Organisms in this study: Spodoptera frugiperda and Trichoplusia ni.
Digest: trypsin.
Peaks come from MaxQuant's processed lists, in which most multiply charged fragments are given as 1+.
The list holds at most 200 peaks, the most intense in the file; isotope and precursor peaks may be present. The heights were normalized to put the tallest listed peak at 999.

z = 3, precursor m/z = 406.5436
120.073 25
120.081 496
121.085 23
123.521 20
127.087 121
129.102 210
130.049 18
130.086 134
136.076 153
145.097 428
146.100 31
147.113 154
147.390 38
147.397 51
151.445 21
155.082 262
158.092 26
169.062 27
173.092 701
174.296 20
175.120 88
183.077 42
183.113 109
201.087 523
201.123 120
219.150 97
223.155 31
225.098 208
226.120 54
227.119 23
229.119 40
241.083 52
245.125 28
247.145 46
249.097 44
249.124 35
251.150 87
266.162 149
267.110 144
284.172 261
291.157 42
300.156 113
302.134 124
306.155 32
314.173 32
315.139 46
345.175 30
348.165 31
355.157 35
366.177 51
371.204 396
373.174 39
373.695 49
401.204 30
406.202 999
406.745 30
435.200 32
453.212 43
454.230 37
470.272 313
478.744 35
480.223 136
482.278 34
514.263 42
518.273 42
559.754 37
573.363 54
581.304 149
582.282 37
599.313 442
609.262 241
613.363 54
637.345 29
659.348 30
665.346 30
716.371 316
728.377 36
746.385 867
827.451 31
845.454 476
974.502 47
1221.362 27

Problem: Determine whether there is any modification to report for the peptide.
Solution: Negative.

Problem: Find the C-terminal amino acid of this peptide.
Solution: K = lysine.

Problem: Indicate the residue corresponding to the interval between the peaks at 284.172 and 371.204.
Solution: Gap of 87.032 observed, consistent with residue mass 87.032 for serine (S).

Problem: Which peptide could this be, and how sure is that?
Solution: ATAEVFEVSHK (prob. 99%)

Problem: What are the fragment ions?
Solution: {"120.081": "imm F", "121.085": "imm F M+1", "129.102": "y_1-H2O", "130.086": "y_1-NH3", "145.097": "a_2", "146.100": "a_2 M+1", "147.113": "y_1", "155.082": "b_2-H2O", "173.092": "b_2", "183.077": "int(AE-H2O)", "201.087": "int(AE)", "201.123": "int(EV-CO)", "219.150": "int(VF-CO)", "225.098": "int(SH)", "226.120": "b_3-H2O", "229.119": "int(EV)", "247.145": "int(VF)", "266.162": "y_2-H2O", "284.172": "y_2", "291.157": "y_5-H2O(2+)", "300.156": "int(AEV)", "302.134": "int(TAE)", "345.175": "a_4", "355.157": "b_4-H2O", "371.204": "y_3", "373.174": "b_4", "373.695": "y_6(2+)", "401.204": "int(TAEV)", "453.212": "int(EVSH)", "454.230": "b_5-H2O", "470.272": "y_4", "478.744": "y_8-H2O(2+)", "514.263": "y_9-H2O(2+)", "581.304": "y_5-H2O", "582.282": "y_5-NH3", "599.313": "y_5", "728.377": "y_6-H2O", "746.385": "y_6", "827.451": "y_7-H2O", "845.454": "y_7", "974.502": "y_8"}

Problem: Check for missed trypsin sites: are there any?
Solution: None present.

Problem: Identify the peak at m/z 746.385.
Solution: m/z 746.385 is due to y_6, that is, the last 6 residues (FEVSHK), charge 1+.

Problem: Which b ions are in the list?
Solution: b2 and b4.